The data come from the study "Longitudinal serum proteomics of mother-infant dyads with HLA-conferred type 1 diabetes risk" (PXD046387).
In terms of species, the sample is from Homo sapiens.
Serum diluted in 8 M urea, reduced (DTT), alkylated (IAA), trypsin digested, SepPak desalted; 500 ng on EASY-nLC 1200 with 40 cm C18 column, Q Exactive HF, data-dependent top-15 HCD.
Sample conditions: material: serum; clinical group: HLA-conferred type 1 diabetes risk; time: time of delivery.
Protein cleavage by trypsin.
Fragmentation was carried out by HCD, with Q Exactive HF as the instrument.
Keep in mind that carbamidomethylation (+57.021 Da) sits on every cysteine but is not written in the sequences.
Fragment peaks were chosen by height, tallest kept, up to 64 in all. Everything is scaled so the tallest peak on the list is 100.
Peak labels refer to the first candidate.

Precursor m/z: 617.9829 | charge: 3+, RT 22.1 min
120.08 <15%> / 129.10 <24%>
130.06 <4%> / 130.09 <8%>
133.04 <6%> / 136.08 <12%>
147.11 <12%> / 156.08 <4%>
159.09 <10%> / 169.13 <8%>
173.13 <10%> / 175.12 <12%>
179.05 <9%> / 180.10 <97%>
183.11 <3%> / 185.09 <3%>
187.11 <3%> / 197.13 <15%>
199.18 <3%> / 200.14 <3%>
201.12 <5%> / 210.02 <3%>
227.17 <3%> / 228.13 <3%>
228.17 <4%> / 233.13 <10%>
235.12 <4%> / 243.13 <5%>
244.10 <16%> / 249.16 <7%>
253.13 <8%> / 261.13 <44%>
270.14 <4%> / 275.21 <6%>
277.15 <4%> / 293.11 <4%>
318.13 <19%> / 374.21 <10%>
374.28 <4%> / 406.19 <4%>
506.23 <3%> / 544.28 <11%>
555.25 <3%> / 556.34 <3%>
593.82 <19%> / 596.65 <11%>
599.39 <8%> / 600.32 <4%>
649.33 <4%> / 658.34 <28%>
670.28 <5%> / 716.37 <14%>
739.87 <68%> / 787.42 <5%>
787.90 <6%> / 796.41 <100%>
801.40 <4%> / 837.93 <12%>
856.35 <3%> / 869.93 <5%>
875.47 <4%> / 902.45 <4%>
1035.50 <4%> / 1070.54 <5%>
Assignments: y(1) +R at 175.12; y(7) at 716.37; y(10)^2 +SNR[Methyl] at 544.28; y(11)^2 +V at 593.82; y(12)^2 +E at 658.34; y(13)^2 +Y at 739.87; y(14)^2 +I at 796.41; y(15)^2 +M[Oxidation] at 869.93; b(2) +LM[Oxidation] at 261.13; b(3) +I at 374.21; y(10)-17 at 1070.54; y(12)-18^2 at 649.33; y(14)-17^2 at 787.90; y(15)-64^2 at 837.93; b(2)-64 at 197.13; a(2) at 233.13; p-64^3 at 596.65; internal-PS at 185.09; internal-VS at 187.11; internal-IY-28 at 249.16; internal-IY at 277.15; internal-YE at 293.11; internal-IYE at 406.19; immonium Y at 136.08
Candidate peptides: {"LM[Oxidation]IYEVSNR[Methyl]PSGVSNR": "highly likely, 85%"}
Modified residues: oxidation on M2 and methylation on R9
Formula: C78H130N24O26S
Theoretical neutral mass: 1850.9309 Da
Mass error: -2.2 ppm
Explained intensity: 54%
Backbone bonds with an ion: 8 of 15
Protein's organism: Homo sapiens
Residues whose order the peaks leave open: S7-R9, P10-N15